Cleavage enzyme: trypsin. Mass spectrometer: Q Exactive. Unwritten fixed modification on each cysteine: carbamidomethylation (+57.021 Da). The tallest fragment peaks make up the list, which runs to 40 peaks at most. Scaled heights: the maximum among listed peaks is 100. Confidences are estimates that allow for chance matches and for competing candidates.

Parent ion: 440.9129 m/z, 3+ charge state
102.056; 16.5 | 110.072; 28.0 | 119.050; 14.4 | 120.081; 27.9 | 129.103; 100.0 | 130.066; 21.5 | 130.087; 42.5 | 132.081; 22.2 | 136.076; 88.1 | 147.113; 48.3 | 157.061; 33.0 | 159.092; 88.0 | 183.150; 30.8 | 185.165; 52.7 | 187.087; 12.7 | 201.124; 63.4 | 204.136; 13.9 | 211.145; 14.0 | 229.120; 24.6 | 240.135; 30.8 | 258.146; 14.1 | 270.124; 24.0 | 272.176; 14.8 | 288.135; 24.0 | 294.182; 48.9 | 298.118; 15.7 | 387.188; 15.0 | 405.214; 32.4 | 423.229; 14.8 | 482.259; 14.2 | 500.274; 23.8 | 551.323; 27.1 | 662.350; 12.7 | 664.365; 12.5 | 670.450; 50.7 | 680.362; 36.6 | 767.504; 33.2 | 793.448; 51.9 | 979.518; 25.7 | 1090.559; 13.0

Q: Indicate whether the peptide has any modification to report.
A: The answer is no.

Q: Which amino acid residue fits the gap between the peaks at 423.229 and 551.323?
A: Observed 128.094, residue mass 128.095, matched to lysine (K).

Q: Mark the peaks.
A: y1 = 147.11, y2 = 294.18, y3 = 423.23, y4 = 551.32, y5 = 680.36, y6 = 793.45, y7 = 979.52, y1-H2O = 129.10, y1-NH3 = 130.09, y3-H2O = 405.21, y5-H2O = 662.35, y8-H2O = 1090.56, a2 = 185.17, internal-VE-CO = 201.12, internal-VE = 229.12, internal-EK-H2O = 240.14, internal-EK = 258.15, internal-EKE = 387.19, internal-LEKE = 500.27, imm(E) = 102.06, imm(F) = 120.08, imm(W) = 159.09

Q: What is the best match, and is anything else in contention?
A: IVEWLEKEFK (prob. 99%)

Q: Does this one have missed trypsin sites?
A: 1 in total, after K7.